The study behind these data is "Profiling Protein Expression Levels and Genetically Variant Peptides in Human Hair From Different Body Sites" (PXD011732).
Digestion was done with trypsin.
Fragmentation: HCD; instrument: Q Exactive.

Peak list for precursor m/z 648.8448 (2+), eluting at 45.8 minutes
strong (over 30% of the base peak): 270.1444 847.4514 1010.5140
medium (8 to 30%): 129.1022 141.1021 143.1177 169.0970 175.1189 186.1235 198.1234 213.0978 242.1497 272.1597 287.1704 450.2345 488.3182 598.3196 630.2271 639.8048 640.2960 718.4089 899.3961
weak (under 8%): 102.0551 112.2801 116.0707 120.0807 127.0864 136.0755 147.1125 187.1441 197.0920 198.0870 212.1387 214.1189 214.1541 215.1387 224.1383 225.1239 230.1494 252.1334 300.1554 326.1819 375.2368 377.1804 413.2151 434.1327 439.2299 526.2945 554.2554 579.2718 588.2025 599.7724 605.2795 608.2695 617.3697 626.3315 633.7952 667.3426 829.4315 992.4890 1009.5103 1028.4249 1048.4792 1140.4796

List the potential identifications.
TK[+57.0215]YETELSLR (confidence 85%)

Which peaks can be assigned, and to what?
175.12 y1
375.24 y3
488.32 y4
718.41 y6
847.45 y7
1010.51 y8
598.32 y9++
287.17 b2
450.23 b3
579.27 b4
270.14 b2-NH3
102.06 immonium E
136.08 immonium Y

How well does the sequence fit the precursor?
+2.2 ppm, based on a calculated m/z of 648.8433.